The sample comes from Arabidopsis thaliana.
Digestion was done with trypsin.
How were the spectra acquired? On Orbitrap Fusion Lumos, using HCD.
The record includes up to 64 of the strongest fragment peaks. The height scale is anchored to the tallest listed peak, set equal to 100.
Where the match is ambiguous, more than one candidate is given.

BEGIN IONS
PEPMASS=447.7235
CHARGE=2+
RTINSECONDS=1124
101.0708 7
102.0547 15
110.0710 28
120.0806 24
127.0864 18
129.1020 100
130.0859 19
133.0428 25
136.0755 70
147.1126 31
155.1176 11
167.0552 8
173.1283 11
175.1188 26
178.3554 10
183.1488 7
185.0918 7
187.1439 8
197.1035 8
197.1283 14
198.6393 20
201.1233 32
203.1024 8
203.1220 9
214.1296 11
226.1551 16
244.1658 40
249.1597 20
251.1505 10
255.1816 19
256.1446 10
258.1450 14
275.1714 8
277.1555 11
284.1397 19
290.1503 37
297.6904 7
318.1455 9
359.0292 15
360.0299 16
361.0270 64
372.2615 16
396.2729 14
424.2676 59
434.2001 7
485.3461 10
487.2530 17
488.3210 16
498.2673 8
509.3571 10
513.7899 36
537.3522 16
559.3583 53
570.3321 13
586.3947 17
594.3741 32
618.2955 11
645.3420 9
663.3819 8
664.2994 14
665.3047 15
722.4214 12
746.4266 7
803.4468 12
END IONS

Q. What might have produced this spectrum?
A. IYMPDQK [95%]

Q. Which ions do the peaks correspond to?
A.
* 101.0708 = immonium Q
* 129.1020 = y1-H2O+
* 130.0859 = y1-NH3+
* 136.0755 = immonium Y
* 147.1126 = y1+
* 249.1597 = a2+
* 258.1450 = y2-NH3+
* 275.1714 = y2+
* 277.1555 = b2+
* 487.2530 = y4+
* 618.2955 = y5+

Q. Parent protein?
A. Ribosome production factor 2 homolog (At3g23620, Q9LUG5), residues 270 to 276.